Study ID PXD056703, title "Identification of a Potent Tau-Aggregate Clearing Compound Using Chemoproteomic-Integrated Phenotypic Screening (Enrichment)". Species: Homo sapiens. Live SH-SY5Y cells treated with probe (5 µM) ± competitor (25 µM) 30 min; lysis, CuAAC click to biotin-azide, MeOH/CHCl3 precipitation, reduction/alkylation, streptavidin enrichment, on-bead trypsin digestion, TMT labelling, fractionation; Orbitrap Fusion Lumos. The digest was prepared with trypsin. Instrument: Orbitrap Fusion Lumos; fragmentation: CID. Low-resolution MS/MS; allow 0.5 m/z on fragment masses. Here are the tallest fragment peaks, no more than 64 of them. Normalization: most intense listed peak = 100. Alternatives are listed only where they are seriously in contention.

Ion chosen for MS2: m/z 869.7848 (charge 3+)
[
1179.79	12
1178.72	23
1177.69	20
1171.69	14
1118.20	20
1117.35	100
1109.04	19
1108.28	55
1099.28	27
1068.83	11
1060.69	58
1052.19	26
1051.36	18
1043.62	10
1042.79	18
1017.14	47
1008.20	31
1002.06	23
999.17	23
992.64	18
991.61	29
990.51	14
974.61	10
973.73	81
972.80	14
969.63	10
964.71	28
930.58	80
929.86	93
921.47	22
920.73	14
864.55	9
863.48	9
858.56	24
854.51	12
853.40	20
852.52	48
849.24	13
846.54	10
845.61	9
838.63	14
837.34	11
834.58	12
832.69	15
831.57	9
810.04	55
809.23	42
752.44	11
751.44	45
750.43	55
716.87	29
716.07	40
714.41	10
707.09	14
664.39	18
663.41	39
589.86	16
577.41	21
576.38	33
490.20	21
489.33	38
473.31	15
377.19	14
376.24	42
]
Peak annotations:
376.24,y1 +K[TMT6plex]
489.33,y2 +L
576.38,y3 +S
663.41,y4 +S
750.43,y5 +S
863.48,y6 +L
991.61,y7 +Q
1177.69,y8 +W
473.31,b2 +K[TMT6plex]D
990.51,b7
716.07,b11++
929.86,b14++ +WQL
846.54,y6-NH3
809.23,b12++ or y12++
377.19,y1 13C
664.39,y4 13C
992.64,y7 13C
Call: K[TMT6plex]DPTGM[Oxidation]DPDDIWQLSSSLK[TMT6plex]
Assignment confidence: 0.75
Lower-ranked matches: [TMT6plex]-KDPTGM[Oxidation]DPDDIWQLSSSLK[TMT6plex] 0.20
The doubt is over which residue is modified.
Observed mass: 2606.333 Da